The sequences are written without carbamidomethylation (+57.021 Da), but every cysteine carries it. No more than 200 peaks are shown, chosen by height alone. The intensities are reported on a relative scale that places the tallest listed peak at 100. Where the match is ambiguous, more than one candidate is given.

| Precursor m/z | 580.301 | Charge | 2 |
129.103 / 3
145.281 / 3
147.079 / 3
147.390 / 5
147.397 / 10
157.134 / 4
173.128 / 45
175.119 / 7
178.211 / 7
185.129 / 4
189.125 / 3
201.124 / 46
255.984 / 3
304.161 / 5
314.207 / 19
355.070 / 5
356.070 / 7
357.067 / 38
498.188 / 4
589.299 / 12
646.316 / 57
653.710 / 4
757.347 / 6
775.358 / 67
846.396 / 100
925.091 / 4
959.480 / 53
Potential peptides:
1. SLLAEGGVEER: 99%
PTMs: none
Formula: C48H82N14O19
Bond coverage: 7 of 10
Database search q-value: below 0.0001
Organism: Trichoplusia ni
Measured neutral mass: 1158.587 Da
Fragment matches: 157.13 (LA-28 internal); 173.13 (a2); 175.12 (y1); 185.13 (LA internal); 201.12 (b2); 304.16 (y2); 314.21 (b3); 589.30 (y5); 646.32 (y6); 757.35 (y7-18); 775.36 (y7); 846.40 (y8); 959.48 (y9)

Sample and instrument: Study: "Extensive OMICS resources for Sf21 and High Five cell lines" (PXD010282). Species listed for the study: Spodoptera frugiperda and Trichoplusia ni. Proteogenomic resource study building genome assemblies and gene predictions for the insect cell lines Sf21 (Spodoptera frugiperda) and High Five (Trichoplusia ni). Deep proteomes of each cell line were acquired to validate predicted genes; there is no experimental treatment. Digestion of the proteins employed trypsin. Multiply charged fragments may be listed at their singly charged m/z, since the data were charge-deconvoluted.